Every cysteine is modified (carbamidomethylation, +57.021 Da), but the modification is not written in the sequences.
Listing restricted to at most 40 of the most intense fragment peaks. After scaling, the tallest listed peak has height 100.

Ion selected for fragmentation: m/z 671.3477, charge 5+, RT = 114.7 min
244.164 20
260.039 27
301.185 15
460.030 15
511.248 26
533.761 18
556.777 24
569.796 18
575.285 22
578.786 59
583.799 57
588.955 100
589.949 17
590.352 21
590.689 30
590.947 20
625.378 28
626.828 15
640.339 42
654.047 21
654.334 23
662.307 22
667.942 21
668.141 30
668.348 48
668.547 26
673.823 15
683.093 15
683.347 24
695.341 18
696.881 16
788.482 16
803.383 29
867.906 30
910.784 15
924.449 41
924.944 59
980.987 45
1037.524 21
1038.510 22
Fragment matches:
ion	m/z
int. ATK	301.185
y10++	569.796
b10-NH3++	575.285
b10++	583.799
b5	625.378
y11++	626.828
b11++	640.339
y17+++	654.334
parent-NH3^5	667.942
parent-NH3^5 isotope	668.141
y12++	695.341
b12++	696.881
y14++	803.383
y15++	867.906
y16++	924.449
y16++ isotope	924.944
y17++	980.987
y18++	1037.524
Proposed peptides:
1. KFVIHPESNNLIIIETDHNAYTEATKAQR 0.90
PTMs: none | Molecular formula: C148H234N42O47 | Monoisotopic mass: 3351.7212 Da | Mass error: -5.7 ppm | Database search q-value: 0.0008 | Order not shown by the fragments: K1-H5, P6-N10, T16-D17, A20-R29

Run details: The study covers Homo sapiens and Mus musculus. Peptides were generated by digestion with trypsin. Data were collected on Q Exactive.